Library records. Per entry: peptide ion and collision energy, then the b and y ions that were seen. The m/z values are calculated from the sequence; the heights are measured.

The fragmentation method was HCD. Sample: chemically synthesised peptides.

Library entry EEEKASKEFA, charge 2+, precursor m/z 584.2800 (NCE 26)
237.123: 0.990 [y2]
259.092: 0.312 [b2]
366.166: 0.083 [y3]
388.135: 0.214 [b3]
390.716: 0.149 [y7 2+]
401.701: 0.042 [b7 2+]
455.237: 0.646 [y8 2+]
466.222: 0.246 [b8 2+]
494.261: 0.151 [y4]
516.230: 0.069 [b4]
519.759: 0.255 [y9 2+]
539.756: 1.000 [b9 2+]
581.293: 0.446 [y5]
587.267: 0.188 [b5]
652.330: 0.740 [y6]
674.299: 0.178 [b6]
780.425: 0.508 [y7]
802.394: 0.288 [b7]
909.468: 0.455 [y8]
931.437: 0.596 [b8]

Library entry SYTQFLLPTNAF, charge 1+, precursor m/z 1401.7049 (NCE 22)
480.209: 0.008 [b4]
549.267: 1.000 [y5]
627.277: 0.052 [b5]
662.351: 0.260 [y6]
740.361: 0.229 [b6]
775.435: 0.071 [y7]
853.445: 0.581 [b7]
922.503: 0.053 [y8]
950.498: 0.031 [b8]
1050.562: 0.023 [y9]
1051.546: 0.040 [b9]
1151.609: 0.021 [y10]
1165.589: 0.054 [b10]
1236.626: 0.233 [b11]

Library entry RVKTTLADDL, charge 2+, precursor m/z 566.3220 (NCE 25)
132.102: 0.032 [y1]
247.129: 0.094 [y2]
256.177: 0.014 [b2]
350.229: 0.014 [b6 2+]
362.156: 0.042 [y3]
384.272: 0.036 [b3]
385.748: 0.058 [b7 2+]
433.193: 0.045 [y4]
443.261: 0.506 [b8 2+]
485.319: 0.025 [b4]
500.775: 1.000 [b9 2+]
546.277: 0.020 [y5]
586.367: 0.037 [b5]
647.325: 0.013 [y6]
699.451: 0.117 [b6]
748.372: 0.011 [y7]
770.488: 0.102 [b7]
876.467: 0.007 [y8]
885.515: 0.062 [b8]
1000.542: 0.024 [b9]

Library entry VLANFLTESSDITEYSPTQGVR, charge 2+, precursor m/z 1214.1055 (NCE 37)
175.119: 0.571 [y1]
213.160: 0.118 [b2]
274.187: 0.081 [y2]
284.197: 0.051 [b3]
331.209: 0.339 [y3]
459.267: 0.163 [y4]
657.368: 1.000 [y6]
744.400: 0.721 [y7]
907.463: 0.768 [y8]
1036.506: 0.333 [y9]
1137.553: 0.766 [y10]
1250.638: 0.713 [y11]
1365.664: 0.281 [y12]
1452.697: 0.361 [y13]
1539.729: 0.661 [y14]
1668.771: 0.445 [y15]

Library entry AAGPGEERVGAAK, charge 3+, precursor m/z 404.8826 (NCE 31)
143.081: 0.257 [b2]
147.113: 0.166 [y1]
200.103: 0.057 [b3]
218.150: 0.083 [y2]
289.187: 0.016 [y3]
301.193: 0.014 [y6 2+]
346.208: 0.030 [y4]
365.714: 0.062 [y7 2+]
430.235: 0.025 [y8 2+]
434.220: 0.038 [b9 2+]
445.277: 0.017 [y5]
458.746: 0.376 [y9 2+]
462.730: 0.024 [b10 2+]
507.272: 0.548 [y10 2+]
535.783: 1.000 [y11 2+]
571.302: 0.212 [y12 2+]
601.378: 0.035 [y6]
730.421: 0.068 [y7]
859.463: 0.031 [y8]
867.432: 0.028 [b9]
916.485: 0.162 [y9]
924.453: 0.109 [b10]
995.490: 0.013 [b11]
1013.537: 0.013 [y10]

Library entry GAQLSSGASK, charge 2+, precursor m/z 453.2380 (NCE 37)
129.066: 0.651 [b2]
147.113: 0.981 [y1]
225.121: 0.056 [y5 2+]
234.145: 0.582 [y2]
257.124: 0.255 [b3]
362.203: 0.336 [y4]
449.235: 0.360 [y5]
536.267: 1.000 [y6]
649.352: 0.500 [y7]

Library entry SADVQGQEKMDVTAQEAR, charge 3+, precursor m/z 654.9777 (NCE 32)
159.076: 0.588 [b2]
175.119: 0.497 [y1]
246.156: 0.325 [y2]
274.103: 1.000 [b3]
338.175: 0.116 [y6 2+]
373.172: 0.175 [b4]
503.257: 0.225 [y4]
574.294: 0.443 [y5]
574.790: 0.210 [y10 2+]
675.342: 0.818 [y6]
731.851: 0.506 [y13 2+]
774.410: 0.270 [y7]
795.881: 0.277 [y14 2+]
845.415: 0.246 [y15 2+]
889.437: 0.467 [y8]
902.928: 0.667 [y16 2+]
1020.478: 0.562 [y9]
1148.573: 0.172 [y10]

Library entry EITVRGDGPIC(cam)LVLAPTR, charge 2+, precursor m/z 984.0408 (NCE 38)
175.119: 0.333 [y1]
243.134: 0.193 [b2]
276.167: 0.016 [y2]
344.182: 0.164 [b3]
373.219: 0.303 [y3]
444.257: 0.256 [y4]
463.241: 0.015 [b9 2+]
519.783: 0.035 [b10 2+]
557.341: 0.195 [y5]
599.351: 0.171 [b5]
599.798: 0.100 [b11 2+]
656.409: 0.102 [y6]
705.874: 0.013 [b13 2+]
762.919: 0.047 [y14 2+]
769.493: 0.102 [y7]
771.400: 0.981 [b7]
812.454: 0.052 [y15 2+]
828.421: 0.071 [b8]
862.977: 0.031 [y16 2+]
919.519: 0.203 [y17 2+]
929.524: 0.146 [y8]
1038.558: 0.151 [b10]
1042.608: 0.032 [y9]
1139.661: 0.128 [y10]
1196.682: 1.000 [y11]
1198.589: 0.108 [b11]
1311.673: 0.122 [b12]
1311.709: 0.122 [y12]
1368.730: 0.303 [y13]
1410.741: 0.055 [b13]
1523.825: 0.049 [b14]
1524.832: 0.014 [y14]
1594.862: 0.059 [b15]

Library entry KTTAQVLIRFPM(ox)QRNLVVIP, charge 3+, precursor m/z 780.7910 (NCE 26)
116.071: 0.332 [y1]
229.155: 0.112 [y2]
230.150: 0.026 [b2]
629.362: 0.016 [b6]
742.446: 1.000 [b7]
743.422: 0.038 [y12 2+]
856.506: 0.082 [y14 2+]
906.040: 0.037 [y15 2+]
970.069: 0.094 [y16 2+]
1005.588: 0.050 [y17 2+]
1007.075: 0.043 [b17 2+]
1056.112: 0.185 [y18 2+]
1056.609: 0.462 [b18 2+]
1106.635: 0.187 [y19 2+]
1113.151: 0.432 [b19 2+]

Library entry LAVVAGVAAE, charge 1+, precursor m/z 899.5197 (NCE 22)
219.098: 0.011 [y2]
284.197: 0.037 [b3]
290.135: 0.018 [y3]
383.265: 0.069 [b4]
389.203: 0.014 [y4]
446.225: 0.099 [y5]
454.302: 0.218 [b5]
511.324: 0.566 [b6]
517.262: 0.258 [y6]
610.392: 1.000 [b7]
616.330: 0.123 [y7]
681.429: 0.889 [b8]
715.398: 0.032 [y8]
752.466: 0.645 [b9]